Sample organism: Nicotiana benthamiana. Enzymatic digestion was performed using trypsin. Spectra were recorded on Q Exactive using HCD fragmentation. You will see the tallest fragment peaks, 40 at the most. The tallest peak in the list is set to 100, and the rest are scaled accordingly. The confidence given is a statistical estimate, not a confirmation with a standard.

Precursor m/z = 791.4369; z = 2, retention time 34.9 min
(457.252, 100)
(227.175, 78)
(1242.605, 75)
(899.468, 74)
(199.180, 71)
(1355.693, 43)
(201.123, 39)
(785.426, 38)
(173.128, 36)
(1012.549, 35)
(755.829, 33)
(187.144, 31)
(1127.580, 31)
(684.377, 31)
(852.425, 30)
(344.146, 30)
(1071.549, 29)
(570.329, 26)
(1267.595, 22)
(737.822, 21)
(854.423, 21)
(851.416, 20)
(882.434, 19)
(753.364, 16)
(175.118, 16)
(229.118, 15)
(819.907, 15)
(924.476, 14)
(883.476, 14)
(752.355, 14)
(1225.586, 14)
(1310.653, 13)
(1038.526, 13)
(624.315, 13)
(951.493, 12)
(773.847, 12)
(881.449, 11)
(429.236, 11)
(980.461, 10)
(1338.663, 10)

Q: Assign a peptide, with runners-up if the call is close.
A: LLIDDLNTNLPNAR
Confidence in the match: 0.99

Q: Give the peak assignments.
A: y1+ = 175.118 | a2+ = 199.180 | internal ID-CO = 201.123 | b2+ = 227.175 | internal ID = 229.118 | internal IDD = 344.146 | y4+ = 457.252 | y5+ = 570.329 | y6+ = 684.377 | y7+ = 785.426 | b8-NH3+ = 881.449 | y8-NH3+ = 882.434 | y8+ = 899.468 | y10+ = 1127.580 | y11-NH3+ = 1225.586 | y11+ = 1242.605 | y12-NH3+ = 1338.663 | y12+ = 1355.693

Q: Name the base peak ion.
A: Peak m/z 457.252 -> y4+: the last 4 residues (PNAR), charge 1+.